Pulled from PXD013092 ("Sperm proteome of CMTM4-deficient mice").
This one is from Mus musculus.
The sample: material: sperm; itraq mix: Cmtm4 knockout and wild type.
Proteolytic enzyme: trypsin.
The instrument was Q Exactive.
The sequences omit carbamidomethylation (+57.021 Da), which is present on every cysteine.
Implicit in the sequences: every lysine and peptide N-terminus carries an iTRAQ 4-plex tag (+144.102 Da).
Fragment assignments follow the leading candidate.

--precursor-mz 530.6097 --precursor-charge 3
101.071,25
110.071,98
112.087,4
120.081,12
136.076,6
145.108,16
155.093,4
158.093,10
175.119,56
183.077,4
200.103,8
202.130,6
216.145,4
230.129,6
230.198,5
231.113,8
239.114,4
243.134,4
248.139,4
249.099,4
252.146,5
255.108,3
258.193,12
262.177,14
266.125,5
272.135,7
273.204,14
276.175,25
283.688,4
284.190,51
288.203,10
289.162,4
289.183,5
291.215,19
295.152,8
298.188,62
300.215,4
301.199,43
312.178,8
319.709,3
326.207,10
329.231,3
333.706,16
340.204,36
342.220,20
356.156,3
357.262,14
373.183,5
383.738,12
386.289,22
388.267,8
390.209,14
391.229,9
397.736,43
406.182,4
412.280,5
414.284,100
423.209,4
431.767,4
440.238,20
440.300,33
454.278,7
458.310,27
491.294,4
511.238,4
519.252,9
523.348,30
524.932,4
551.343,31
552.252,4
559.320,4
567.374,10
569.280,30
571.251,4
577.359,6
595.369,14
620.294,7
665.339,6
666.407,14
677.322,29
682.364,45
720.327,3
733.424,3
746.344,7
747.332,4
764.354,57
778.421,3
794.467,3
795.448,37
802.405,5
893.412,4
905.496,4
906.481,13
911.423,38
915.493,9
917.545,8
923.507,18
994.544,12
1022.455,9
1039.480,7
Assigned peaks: 414.284 b3, 110.071 imm. H, 764.354 y7, 175.119 y1, 301.199 b2, 911.423 y8, 340.204 b5^2, 551.343 b4, 523.348 a4, 677.322 y6, 276.175 b4^2, 101.071 imm. Q, 386.289 a3, 145.108 tag ion, 390.209 y3, 273.204 a2, 120.081 imm. F, 158.093 y1-NH3, 1022.455 y9-NH3, 519.252 y4, 1039.480 y9, 272.135 y2-NH3, 746.344 y7-H2O, 620.294 y5, 202.130 b1, 373.183 y3-NH3, 266.125 int HQ, 893.412 y8-H2O, 511.238 y9-H2O^2, 747.332 y7-NH3, 524.932 precursor-NH3^3, 112.087 imm. R-NH3, 289.162 y2
Top candidate: GVLHQFSGTETNR, 99%
PTMs: only the fixed ones
Molecular formula: C65[13C]3H108N21[15N]O22
Calculated mass: 1588.8080 Da
Explained intensity: 49%
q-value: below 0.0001